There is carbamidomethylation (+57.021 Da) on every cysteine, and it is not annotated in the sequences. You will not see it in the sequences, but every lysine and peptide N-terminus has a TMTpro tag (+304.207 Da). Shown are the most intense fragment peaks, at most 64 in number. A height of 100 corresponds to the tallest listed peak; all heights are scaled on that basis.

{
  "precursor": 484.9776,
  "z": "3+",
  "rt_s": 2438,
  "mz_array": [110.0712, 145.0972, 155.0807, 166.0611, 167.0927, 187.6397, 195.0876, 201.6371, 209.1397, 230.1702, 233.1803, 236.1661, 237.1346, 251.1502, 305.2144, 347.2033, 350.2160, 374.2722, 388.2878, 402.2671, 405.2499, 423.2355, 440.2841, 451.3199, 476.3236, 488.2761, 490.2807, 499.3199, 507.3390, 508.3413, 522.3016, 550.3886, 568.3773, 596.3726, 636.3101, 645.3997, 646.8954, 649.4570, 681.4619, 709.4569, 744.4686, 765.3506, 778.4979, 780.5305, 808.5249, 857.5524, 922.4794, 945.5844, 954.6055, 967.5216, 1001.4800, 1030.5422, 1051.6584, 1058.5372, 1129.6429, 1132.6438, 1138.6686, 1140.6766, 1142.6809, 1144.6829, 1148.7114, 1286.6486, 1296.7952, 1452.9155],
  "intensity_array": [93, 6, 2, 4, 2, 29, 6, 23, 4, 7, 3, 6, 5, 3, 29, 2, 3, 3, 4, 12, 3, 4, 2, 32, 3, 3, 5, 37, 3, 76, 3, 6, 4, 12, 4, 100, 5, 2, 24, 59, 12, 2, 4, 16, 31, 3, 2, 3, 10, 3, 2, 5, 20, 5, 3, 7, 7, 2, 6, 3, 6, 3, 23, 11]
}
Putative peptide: PPPLVHGK, probability 99%
Precursor mass error: +0.0 ppm
Bond coverage: 7 of 7
Protein: Creatine kinase U-type, mitochondrial (Ckmt1, P25809)
Position in protein: 410-417
Precursor neutral mass: 1451.911 Da
Assigned peaks: y_1 at 451.3199; y_2 at 508.3413; y_3 at 645.3997; y_4 at 744.4686; y_5 at 857.5524; y_6 at 954.6055; y_7 at 1051.6584; b_1 at 402.2671; b_2 at 499.3199; b_3 at 596.3726; b_4 at 709.4569; b_5 at 808.5249; b_6 at 945.5844; a_1 at 374.2722; a_3 at 568.3773; a_4 at 681.4619; a_5 at 780.5305; parent at 1452.9155; int. HG-CO at 167.0927; int. HG at 195.0876; int. VH-CO at 209.1397; int. VH at 237.1346; int. LVH at 350.2160; Imm-H at 110.0712; cleaved tag at 305.2144

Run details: The sample derives from Rattus norvegicus. The sample: material: hippocampus; time: young adult (8 weeks old at start); tmt mix: ethanol gavage and water gavage rats; fraction: 15. The protein sample was treated with trypsin for digestion. The measurements were made on Q Exactive HF.